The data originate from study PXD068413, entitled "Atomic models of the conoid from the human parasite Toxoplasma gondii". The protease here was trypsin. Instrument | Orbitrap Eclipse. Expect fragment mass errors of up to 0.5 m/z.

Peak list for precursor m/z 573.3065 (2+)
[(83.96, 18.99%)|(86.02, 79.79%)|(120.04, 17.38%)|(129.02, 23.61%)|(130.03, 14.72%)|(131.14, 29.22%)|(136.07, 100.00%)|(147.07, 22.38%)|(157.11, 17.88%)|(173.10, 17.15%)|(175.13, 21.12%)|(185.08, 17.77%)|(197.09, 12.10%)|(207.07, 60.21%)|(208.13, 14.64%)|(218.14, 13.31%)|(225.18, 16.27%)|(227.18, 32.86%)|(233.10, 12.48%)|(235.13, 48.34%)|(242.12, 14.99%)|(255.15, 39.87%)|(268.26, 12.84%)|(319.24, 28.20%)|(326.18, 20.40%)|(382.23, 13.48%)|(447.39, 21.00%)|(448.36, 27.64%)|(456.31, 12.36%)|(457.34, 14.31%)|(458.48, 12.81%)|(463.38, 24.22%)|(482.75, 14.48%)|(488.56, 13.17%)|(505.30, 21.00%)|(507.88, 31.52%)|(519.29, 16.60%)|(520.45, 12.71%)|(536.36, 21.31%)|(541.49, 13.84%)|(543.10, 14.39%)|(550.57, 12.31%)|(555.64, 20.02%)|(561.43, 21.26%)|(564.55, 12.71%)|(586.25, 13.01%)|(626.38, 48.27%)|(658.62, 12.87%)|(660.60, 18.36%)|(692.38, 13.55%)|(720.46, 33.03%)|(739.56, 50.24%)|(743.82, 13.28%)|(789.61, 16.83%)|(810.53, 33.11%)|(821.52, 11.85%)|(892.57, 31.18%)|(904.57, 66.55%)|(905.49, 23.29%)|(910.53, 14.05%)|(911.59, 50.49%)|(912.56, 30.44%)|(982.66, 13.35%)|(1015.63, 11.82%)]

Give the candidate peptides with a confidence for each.
LQDEVLETAK, probability 99%

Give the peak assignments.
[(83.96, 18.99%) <unassigned>|(86.02, 79.79%) <unassigned>|(120.04, 17.38%) <unassigned>|(129.02, 23.61%) <unassigned>|(130.03, 14.72%) <unassigned>|(131.14, 29.22%) <unassigned>|(136.07, 100.00%) <unassigned>|(147.07, 22.38%) <y1>|(157.11, 17.88%) <unassigned>|(173.10, 17.15%) <unassigned>|(175.13, 21.12%) <unassigned>|(185.08, 17.77%) <unassigned>|(197.09, 12.10%) <unassigned>|(207.07, 60.21%) <unassigned>|(208.13, 14.64%) <unassigned>|(218.14, 13.31%) <y2>|(225.18, 16.27%) <b2-NH3>|(227.18, 32.86%) <unassigned>|(233.10, 12.48%) <unassigned>|(235.13, 48.34%) <unassigned>|(242.12, 14.99%) <b2>|(255.15, 39.87%) <unassigned>|(268.26, 12.84%) <unassigned>|(319.24, 28.20%) <y3>|(326.18, 20.40%) <unassigned>|(382.23, 13.48%) <unassigned>|(447.39, 21.00%) <unassigned>|(448.36, 27.64%) <y4>|(456.31, 12.36%) <unassigned>|(457.34, 14.31%) <unassigned>|(458.48, 12.81%) <unassigned>|(463.38, 24.22%) <unassigned>|(482.75, 14.48%) <unassigned>|(488.56, 13.17%) <unassigned>|(505.30, 21.00%) <unassigned>|(507.88, 31.52%) <unassigned>|(519.29, 16.60%) <unassigned>|(520.45, 12.71%) <unassigned>|(536.36, 21.31%) <unassigned>|(541.49, 13.84%) <unassigned>|(543.10, 14.39%) <unassigned>|(550.57, 12.31%) <unassigned>|(555.64, 20.02%) <unassigned>|(561.43, 21.26%) <y5>|(564.55, 12.71%) <precursor-H2O²⁺>|(586.25, 13.01%) <unassigned>|(626.38, 48.27%) <unassigned>|(658.62, 12.87%) <unassigned>|(660.60, 18.36%) <y6>|(692.38, 13.55%) <unassigned>|(720.46, 33.03%) <unassigned>|(739.56, 50.24%) <unassigned>|(743.82, 13.28%) <unassigned>|(789.61, 16.83%) <y7>|(810.53, 33.11%) <unassigned>|(821.52, 11.85%) <unassigned>|(892.57, 31.18%) <unassigned>|(904.57, 66.55%) <y8>|(905.49, 23.29%) <y8 13C>|(910.53, 14.05%) <b8-H2O>|(911.59, 50.49%) <unassigned>|(912.56, 30.44%) <unassigned>|(982.66, 13.35%) <b9-NH3>|(1015.63, 11.82%) <y9-NH3>]

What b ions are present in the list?
b2.